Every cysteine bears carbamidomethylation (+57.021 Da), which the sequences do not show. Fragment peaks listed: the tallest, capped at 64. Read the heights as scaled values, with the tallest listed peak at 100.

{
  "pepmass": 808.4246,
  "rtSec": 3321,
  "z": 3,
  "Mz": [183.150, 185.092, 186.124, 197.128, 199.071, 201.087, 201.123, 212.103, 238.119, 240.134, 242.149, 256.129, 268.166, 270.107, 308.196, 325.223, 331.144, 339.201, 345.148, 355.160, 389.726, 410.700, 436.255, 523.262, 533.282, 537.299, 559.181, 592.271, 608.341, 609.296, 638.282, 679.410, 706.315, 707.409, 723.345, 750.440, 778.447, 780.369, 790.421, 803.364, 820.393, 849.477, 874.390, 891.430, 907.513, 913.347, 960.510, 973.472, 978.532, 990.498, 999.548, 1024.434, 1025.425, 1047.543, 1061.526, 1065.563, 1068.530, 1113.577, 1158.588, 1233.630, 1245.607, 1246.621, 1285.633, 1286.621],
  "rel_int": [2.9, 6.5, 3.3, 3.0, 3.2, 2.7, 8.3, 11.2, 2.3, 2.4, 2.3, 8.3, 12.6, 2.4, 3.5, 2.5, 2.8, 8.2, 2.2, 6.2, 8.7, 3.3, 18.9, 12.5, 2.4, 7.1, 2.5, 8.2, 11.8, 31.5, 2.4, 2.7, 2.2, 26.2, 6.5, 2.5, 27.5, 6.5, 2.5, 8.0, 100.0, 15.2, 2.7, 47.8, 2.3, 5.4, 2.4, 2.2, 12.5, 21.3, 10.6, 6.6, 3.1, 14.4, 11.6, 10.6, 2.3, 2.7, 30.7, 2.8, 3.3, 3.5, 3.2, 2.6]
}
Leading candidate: SLPPLQTAVAAESPAVAPNPSYSR, probability 90%
Modifications: none
Monoisotopic mass: 2422.2492 Da
Explained intensity: 64%
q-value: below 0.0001
From protein: Uncharacterized protein (LMXM_31_3150, E9B398)
Peak labels: 820.393 = y7 | 891.430 = y8 | 609.296 = y5 | 1158.588 = y11 | 990.498 = y9 | 436.255 = internal PPLQ | 268.166 = internal PAV | 608.341 = internal PPLQTA | 1061.526 = y10 | 212.103 = internal PN | 201.123 = b2 | 256.129 = internal SPA | 592.271 = y5-17 | 339.201 = internal PLQ | 803.364 = y7-17 | 537.299 = internal PPLQT | 723.345 = y6 | 185.092 = internal SP | 308.196 = internal LPP | 1246.621 = y12+i | 410.700 = y7^2 | 1245.607 = y12 | 874.390 = y8-17 | 201.087 = internal AE | 907.513 = b9 | 238.119 = internal SPA-18 | 242.149 = internal LQ | 706.315 = y6-17 | 973.472 = y9-17

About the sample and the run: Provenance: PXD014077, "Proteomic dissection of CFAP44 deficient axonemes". organism=Leishmania mexicana MHOM/GT/2001/U1103. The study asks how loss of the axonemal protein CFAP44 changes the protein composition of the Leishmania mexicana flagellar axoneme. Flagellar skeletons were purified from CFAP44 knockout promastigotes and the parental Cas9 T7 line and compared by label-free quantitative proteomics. Sample conditions: strain: MHOM/GT/2001/U1103 Cas9 T7; material: flagellar skeletons (axonemes) of promastigotes; genotype: parental (Cas9 T7); extract: detergent- and salt-insoluble flagellar skeleton fraction. Protease: trypsin. Acquisition details: instrument Q Exactive, fragmentation HCD.